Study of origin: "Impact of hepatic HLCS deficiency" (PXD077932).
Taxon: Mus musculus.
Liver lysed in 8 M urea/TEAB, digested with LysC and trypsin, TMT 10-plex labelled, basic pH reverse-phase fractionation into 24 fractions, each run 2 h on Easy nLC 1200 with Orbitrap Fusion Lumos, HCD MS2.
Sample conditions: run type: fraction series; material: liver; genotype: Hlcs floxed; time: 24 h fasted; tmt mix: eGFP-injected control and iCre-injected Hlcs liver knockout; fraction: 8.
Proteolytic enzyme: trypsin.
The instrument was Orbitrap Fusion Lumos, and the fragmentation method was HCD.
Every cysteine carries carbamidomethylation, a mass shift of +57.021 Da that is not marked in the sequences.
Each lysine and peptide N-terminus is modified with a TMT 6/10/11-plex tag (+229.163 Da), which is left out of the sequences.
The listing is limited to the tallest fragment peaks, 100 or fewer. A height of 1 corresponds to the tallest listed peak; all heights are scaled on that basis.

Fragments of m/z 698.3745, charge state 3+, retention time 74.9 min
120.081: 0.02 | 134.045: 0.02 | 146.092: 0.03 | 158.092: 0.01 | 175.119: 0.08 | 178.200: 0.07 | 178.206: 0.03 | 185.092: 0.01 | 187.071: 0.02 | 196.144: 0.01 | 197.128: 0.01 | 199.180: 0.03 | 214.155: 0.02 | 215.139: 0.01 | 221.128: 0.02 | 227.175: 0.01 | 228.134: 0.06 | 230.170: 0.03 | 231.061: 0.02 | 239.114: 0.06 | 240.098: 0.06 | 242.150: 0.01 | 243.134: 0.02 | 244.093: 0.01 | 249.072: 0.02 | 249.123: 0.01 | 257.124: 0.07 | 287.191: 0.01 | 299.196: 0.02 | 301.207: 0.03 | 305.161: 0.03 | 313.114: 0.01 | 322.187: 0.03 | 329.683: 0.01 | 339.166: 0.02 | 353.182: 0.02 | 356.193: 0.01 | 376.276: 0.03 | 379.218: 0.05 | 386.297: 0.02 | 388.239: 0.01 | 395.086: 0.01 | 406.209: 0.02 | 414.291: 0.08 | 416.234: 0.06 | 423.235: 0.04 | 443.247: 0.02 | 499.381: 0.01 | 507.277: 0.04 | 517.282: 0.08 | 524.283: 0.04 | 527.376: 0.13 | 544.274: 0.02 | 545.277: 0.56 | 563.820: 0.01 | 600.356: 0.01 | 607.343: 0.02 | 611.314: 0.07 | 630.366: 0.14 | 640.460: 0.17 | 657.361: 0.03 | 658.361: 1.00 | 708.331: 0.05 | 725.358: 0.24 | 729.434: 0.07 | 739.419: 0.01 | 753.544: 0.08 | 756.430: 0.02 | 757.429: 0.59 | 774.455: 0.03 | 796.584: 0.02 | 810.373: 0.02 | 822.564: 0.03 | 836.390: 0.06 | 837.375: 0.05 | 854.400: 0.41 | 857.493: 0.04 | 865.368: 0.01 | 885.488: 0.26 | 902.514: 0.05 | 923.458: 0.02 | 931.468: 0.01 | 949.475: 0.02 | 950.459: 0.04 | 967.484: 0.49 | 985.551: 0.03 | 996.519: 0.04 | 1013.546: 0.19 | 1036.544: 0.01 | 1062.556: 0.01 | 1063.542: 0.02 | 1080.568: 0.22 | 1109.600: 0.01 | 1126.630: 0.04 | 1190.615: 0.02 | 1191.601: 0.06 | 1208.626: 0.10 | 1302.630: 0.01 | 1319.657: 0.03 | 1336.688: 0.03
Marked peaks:
- y1, 175.119
- y2, 322.187
- y3, 423.235
- y4, 524.283
- y5, 611.314
- y6, 725.358
- y7, 854.400
- y8, 967.484
- y9, 1080.568
- y10, 1208.626
- y11, 1336.688
- b1, 287.191
- b2, 416.234
- b3, 545.277
- b4, 658.361
- b5, 757.429
- b6, 885.488
- b7, 1013.546
- b8, 1126.630
- y1-NH3, 158.092
- y2-NH3, 305.161
- y3-NH3, 406.209
- y6-NH3, 708.331
- y7-H2O, 836.390
- y7-NH3, 837.375
- y8-H2O, 949.475
- y8-NH3, 950.459
- y9-H2O, 1062.556
- y9-NH3, 1063.542
- y10-H2O, 1190.615
- y10-NH3, 1191.601
- y11-NH3, 1319.657
- b5-H2O, 739.419
- b7-NH3, 996.519
- b8-NH3, 1109.600
- a2, 388.239
- a3, 517.282
- a4, 630.366
- a5, 729.434
- a6, 857.493
- a7, 985.551
- int LI-CO, 199.180
- int QL-CO, 214.155
- int EI-CO, 215.139
- int TF-CO, 221.128
- int LI, 227.175
- int VQ, 228.134
- int QL, 242.150
- int EI, 243.134
- int EN, 244.093
- int TF, 249.123
- int QQ, 257.124
- int VQQ, 356.193
- immonium F, 120.081
- intact tag, 230.170
Ranking: {"GEEIVQQLIENSTTFR": 0.99}
Modifications: only the fixed ones; Formula: C88[13C]4H150N23[15N]O31; Error: +0.6 ppm; Intensity explained: 80%; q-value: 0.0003; Taxon: Mus musculus; Observed mass: 2092.102 Da; Order not fixed by the main ion series: none